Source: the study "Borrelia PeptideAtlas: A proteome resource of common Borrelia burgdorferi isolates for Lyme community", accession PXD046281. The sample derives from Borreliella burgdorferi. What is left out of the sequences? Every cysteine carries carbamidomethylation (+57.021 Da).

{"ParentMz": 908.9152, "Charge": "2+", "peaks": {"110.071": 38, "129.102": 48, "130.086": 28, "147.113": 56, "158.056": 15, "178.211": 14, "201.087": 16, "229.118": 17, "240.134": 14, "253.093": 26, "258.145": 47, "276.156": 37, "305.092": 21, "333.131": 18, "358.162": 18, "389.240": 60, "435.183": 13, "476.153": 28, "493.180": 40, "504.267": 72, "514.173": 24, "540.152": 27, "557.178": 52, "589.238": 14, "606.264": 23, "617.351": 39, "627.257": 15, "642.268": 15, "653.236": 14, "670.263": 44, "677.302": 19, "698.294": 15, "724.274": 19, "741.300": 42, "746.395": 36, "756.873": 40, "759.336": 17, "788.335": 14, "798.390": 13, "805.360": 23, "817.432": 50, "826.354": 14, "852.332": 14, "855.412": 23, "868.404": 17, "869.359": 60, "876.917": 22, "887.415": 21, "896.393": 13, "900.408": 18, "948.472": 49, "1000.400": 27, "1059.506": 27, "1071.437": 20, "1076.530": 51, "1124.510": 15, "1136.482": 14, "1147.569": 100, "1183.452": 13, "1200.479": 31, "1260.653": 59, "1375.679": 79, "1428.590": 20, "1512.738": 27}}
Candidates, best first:
1. (+42.01)-N(+0.98)M(+15.99)HDLAQMAEIDLEK (90%)
Modified residues: acetylation on the N-terminus, deamidation on N1 and oxidation on M2 | Monoisotopic mass: 1815.8019 Da | Bonds covered: 13 of 14 | Order not fixed by the main ion series: N1-M2
Peak identities: 1147.569 (y10), 1375.679 (y12), 504.267 (y4), 389.240 (y3), 1260.653 (y11), 147.113 (y1), 1076.530 (y9), 817.432 (y7), 948.472 (y8), 129.102 (y1-H2O), 258.145 (y2-H2O), 756.873 (y13^2), 617.351 (y5), 110.071 (imm H), 276.156 (y2), 746.395 (y6), 1200.479 (b10), 130.086 (y1-NH3), 1512.738 (y13), 1059.506 (y9-NH3), 253.093 (internal HD), 805.360 (b7-CH4SO), 876.917 (prec-CH4SO^2), 1428.590 (b12), 358.162 (internal EID), 229.118 (internal DL), 201.087 (internal AE), 1136.482 (b10-CH4SO), 1183.452 (b10-NH3)